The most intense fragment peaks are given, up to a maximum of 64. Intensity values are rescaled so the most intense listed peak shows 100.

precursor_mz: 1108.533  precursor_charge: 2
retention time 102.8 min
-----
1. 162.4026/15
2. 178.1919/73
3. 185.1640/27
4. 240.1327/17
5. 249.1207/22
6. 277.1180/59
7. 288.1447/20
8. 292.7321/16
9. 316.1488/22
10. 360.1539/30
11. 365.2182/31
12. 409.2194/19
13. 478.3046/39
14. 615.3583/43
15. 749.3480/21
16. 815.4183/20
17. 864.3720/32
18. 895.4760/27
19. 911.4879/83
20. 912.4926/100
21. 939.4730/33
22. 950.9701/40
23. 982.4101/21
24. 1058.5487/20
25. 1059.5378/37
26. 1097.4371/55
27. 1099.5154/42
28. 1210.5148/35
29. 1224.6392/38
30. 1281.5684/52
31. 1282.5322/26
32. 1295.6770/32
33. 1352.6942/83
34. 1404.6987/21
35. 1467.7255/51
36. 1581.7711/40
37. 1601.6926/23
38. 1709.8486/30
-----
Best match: FETEKNN(deam)GAGYFLEHLAFK, 99%
Theoretical neutral mass: 2215.0586 Da | Backbone bonds with an ion: 10 of 18 | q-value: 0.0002 | Taxon: Homo sapiens
Identified fragments:
365.2182  y3 +AFK
478.3046  y4 +L
615.3583  y5 +H
1224.6392  y10
1295.6770  y11 +A
1352.6942  y12 +G
1467.7255  y13 +N(deam)
1581.7711  y14 +N
1709.8486  y15 +K
277.1180  b2 +FE
749.3480  b6
864.3720  b7 +N(deam)
1601.6926  b14
360.1539  b3-H2O
249.1207  a2

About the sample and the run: organism=Homo sapiens. Recorded for this sample: material: retinal pigment epithelium, organelle-enriched fraction; clinical group: early AMD (Minnesota Grading System stage 2). Protease used: trypsin. Run on Orbitrap Fusion Lumos.